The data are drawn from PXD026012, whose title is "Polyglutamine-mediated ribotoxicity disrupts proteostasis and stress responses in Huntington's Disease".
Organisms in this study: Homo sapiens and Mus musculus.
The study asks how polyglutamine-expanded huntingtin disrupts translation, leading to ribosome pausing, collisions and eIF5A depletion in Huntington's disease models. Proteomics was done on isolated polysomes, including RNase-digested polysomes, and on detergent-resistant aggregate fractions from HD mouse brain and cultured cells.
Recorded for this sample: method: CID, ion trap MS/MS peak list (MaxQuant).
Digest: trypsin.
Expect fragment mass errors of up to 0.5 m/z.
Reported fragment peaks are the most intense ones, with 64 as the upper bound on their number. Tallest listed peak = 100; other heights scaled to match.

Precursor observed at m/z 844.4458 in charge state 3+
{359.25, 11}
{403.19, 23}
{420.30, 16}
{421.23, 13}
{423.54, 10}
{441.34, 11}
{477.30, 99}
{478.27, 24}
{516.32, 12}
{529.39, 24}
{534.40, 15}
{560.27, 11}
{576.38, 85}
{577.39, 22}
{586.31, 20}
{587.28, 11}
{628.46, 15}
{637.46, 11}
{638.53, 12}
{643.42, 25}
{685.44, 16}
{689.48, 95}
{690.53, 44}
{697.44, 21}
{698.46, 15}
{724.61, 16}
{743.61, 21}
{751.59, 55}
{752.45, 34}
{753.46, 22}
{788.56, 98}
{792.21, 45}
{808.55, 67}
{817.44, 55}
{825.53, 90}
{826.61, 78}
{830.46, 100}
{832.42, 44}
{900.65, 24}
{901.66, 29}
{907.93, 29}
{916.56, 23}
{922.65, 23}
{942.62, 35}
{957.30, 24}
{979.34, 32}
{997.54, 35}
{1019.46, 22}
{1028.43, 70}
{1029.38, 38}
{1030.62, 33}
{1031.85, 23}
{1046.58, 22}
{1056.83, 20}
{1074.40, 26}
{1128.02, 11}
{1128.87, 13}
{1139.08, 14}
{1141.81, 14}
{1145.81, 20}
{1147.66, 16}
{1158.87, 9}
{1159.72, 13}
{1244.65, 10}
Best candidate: (+43.01)-VLEDSDLKKSDIDEIVLVGGSTR
Posterior probability: 55%
Also possible: VLEDSDLKK(+43.01)SDIDEIVLVGGSTR 25%; VLEDSDLK(+43.01)KSDIDEIVLVGGSTR 10%
Same sequence; the site is what is uncertain.
Observed mass: 2530.316 Da
Labelled peaks (first sequence): [(420.30, "y(4)"), (477.30, "y(5)"), (478.27, "y(5) isotope"), (576.38, "y(6)"), (577.39, "y(6) isotope"), (628.46, "b(11)-18^2+"), (637.46, "b(11)^2+"), (689.48, "y(7)"), (690.53, "y(7) isotope"), (751.59, "b(13)^2+"), (788.56, "y(8)"), (901.66, "y(9)"), (1028.43, "b(18)^2+"), (1030.62, "y(10)"), (1056.83, "b(19)^2+"), (1074.40, "y(20)^2+"), (1128.87, "b(21)^2+"), (1145.81, "y(11)")]